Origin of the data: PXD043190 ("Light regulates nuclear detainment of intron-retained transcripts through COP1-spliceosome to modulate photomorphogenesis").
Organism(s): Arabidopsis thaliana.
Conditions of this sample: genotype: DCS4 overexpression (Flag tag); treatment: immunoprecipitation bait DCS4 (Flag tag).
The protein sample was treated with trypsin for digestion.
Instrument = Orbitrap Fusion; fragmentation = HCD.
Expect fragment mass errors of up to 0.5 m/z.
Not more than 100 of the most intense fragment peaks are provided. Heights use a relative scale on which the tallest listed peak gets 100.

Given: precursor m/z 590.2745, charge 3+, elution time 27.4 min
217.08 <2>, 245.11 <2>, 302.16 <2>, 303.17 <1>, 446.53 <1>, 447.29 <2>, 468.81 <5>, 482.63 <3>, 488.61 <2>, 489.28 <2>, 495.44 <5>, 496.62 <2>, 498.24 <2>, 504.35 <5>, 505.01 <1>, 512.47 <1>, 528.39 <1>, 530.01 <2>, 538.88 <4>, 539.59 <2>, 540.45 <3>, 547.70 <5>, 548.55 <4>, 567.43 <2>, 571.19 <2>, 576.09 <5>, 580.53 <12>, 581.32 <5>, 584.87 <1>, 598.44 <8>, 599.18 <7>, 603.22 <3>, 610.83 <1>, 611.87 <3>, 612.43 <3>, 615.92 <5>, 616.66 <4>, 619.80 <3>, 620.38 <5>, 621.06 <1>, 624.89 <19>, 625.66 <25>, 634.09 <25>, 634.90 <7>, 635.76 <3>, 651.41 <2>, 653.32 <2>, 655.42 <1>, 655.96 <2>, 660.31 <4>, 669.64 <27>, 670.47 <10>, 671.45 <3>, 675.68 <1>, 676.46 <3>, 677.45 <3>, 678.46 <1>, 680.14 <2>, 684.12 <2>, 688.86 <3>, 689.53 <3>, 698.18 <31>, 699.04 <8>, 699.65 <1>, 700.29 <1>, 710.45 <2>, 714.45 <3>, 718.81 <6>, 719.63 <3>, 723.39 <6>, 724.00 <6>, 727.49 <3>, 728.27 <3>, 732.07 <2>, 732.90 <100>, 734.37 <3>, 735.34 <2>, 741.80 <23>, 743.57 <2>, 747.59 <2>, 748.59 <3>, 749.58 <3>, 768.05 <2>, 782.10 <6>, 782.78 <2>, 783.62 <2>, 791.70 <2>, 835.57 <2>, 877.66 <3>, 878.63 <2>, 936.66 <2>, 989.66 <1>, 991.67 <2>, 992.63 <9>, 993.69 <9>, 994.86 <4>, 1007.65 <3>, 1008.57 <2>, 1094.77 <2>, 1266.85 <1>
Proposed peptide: DTEGHGTHTASTAAGSVVA 99%
Monoisotopic mass: 1767.8024 Da
Precursor mass error: -0.4 ppm
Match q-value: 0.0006
Order taken from the database: D1-T9, G15-S16, V17-A19
Marked peaks:
  468.81 b9^2
  504.35 b10^2
  547.70 b11^2
  598.44 b12^2
  624.89 b13-18^2
  634.09 b13^2
  669.64 b14^2
  698.18 b7 or b15^2
  741.80 b16^2